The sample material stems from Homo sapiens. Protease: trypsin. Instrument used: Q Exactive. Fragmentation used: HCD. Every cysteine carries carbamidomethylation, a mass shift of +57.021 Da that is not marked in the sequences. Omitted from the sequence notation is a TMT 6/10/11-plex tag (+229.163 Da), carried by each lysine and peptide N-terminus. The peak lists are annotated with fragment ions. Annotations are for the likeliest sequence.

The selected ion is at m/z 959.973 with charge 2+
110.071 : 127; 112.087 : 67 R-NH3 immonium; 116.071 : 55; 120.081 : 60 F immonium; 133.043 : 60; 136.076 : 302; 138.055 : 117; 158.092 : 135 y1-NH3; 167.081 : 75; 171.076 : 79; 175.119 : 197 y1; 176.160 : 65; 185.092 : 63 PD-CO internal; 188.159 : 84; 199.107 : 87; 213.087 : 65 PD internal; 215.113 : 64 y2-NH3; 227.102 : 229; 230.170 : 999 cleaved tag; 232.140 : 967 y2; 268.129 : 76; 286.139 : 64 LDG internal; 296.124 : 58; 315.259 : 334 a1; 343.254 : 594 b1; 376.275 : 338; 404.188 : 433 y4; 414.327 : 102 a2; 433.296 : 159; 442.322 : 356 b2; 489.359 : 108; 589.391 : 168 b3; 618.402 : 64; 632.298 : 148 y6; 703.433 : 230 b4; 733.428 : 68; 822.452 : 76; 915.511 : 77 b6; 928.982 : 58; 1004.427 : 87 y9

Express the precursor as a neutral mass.
1917.931 Da, where the mass equals 2 times (m/z − 1.00728).

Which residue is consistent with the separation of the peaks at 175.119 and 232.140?
The spacing comes out at 57.021. That corresponds to glycine (G), residue mass 57.021.

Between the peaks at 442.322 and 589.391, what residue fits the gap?
The two peaks differ by 147.069; this matches phenylalanine (F), residue mass 147.068.

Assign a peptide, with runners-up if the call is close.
{"LVFNPDQEDLDGDGR": 0.99}

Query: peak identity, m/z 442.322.
The peak at m/z 442.322 is b2: the first 2 residues (LV), charge 1+.